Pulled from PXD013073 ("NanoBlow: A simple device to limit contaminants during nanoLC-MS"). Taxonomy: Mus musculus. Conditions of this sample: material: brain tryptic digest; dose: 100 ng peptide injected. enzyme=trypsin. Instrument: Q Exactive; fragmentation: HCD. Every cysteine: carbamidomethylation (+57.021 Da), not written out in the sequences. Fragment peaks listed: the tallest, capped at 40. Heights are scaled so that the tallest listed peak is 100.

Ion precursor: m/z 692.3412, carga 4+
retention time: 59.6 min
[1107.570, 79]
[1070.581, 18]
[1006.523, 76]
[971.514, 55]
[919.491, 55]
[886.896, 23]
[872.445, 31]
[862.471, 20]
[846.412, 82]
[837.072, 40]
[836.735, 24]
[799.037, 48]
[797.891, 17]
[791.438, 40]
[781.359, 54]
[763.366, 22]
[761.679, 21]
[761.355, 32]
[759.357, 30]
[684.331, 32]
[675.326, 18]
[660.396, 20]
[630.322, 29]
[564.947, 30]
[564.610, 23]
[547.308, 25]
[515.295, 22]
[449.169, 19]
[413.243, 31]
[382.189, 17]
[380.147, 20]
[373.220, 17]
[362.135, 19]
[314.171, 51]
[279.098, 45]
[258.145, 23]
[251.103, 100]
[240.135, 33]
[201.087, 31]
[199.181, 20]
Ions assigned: 763.366 y6, 382.189 y6²⁺, 797.891 y14²⁺, 846.412 y15²⁺ +P, 564.610 y15³⁺, 564.947 y15³⁺+i
Rank 1: QQSAPVSTLYPSTSNLLTN[Deamidated]HQHEGR, long shot; or QQSAPVSTLYPSTSN[Deamidated]LLTNHQHEGR, long shot
The doubt is over which residue is modified.
Observed mass: 2765.336 Da